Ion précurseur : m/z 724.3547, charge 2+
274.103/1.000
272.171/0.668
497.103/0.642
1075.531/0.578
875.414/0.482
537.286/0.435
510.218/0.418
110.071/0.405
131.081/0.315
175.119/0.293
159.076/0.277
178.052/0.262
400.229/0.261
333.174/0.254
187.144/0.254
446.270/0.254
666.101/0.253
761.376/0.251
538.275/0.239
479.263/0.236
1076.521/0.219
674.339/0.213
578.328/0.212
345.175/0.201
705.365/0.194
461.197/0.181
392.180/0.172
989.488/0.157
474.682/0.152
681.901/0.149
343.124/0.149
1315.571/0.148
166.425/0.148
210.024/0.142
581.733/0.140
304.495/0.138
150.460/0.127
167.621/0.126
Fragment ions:
- 110.071: imm(H)
- 131.081: a2
- 159.076: b2
- 175.119: y1
- 272.171: y2
- 274.103: b3
- 400.229: y3
- 537.286: y4
- 538.275: y9(2+)
- 674.339: y5
- 761.376: y6
- 875.414: y7
- 1075.531: y9
Suggested sequence: SADVSLNSHHQPR (0.99)
Mods: none
Monoisotopic mass: 1446.6964 Da
Precursor mass error: -1.1 ppm
Backbone bonds with an ion: 10 of 12
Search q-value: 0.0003
Species: Mus musculus

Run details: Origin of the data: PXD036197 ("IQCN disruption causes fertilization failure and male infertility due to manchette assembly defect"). The specimen is from Mus musculus. Experimental condition: strain: C57BL/6J; material: testis; time: 8 weeks of age; extract: calmodulin immunoprecipitation eluate. Digestion enzyme: trypsin. Spectra from Q Exactive HF. Fragment m/z values are singly charged equivalents where a charge could be assigned, and as recorded otherwise.